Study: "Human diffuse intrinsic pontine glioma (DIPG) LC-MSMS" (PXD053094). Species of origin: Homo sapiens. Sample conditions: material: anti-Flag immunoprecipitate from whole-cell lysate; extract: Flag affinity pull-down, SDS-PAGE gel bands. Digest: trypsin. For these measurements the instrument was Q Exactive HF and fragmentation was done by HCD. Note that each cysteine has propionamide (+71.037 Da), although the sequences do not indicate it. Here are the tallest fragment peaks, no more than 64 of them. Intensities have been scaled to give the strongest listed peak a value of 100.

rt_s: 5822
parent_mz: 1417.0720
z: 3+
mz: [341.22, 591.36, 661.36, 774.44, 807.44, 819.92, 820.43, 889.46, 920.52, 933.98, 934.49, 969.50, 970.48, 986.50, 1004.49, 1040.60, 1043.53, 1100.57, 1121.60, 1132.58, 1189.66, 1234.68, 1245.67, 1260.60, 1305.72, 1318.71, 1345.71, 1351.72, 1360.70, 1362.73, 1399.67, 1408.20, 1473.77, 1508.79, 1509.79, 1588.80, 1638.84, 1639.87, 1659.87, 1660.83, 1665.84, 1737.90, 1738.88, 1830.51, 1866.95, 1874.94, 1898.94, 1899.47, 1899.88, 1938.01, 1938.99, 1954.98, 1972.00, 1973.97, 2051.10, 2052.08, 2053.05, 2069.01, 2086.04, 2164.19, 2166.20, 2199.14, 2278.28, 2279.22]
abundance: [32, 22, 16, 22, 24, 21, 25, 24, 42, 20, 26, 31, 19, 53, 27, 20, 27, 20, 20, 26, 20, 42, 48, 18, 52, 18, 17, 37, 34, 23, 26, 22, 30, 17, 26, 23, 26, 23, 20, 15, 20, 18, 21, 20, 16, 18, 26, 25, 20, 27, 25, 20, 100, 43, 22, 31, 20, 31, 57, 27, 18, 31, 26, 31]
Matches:
  LNLIHSEISNLAGFEVEAIINPTNADIDLKDDLGNTLEK, probability 99%
Mods: none
Molecular formula: C186H302N48O65
Calculated monoisotopic mass: 4248.1802 Da
Precursor mass error: +3.3 ppm
Bond coverage: 28 of 38
Taxon: Homo sapiens
Peak identities:
341.22	b3
591.36	b5
661.36	y6
774.44	y7
807.44	b7
819.92	b15 2+
820.43	b15 2+ isotope
889.46	y8
920.52	b8
933.98	b17 2+
934.49	b17 2+ isotope
969.50	b18 2+
986.50	y18 2+
1004.49	y9
1043.53	y19 2+
1121.60	b10
1132.58	y10
1234.68	b11
1245.67	y11
1305.72	b12
1345.71	b13-NH3
1360.70	y12
1362.73	b13
1473.77	y13
1509.79	b14
1588.80	y14
1638.84	b15
1659.87	y15
1737.90	b16
1866.95	b17
1874.94	y17
1938.01	b18
1954.98	y36 2+
1972.00	y18
2051.10	b19
2052.08	b38 2+
2069.01	y19-NH3
2086.04	y19
2164.19	b20
2199.14	y20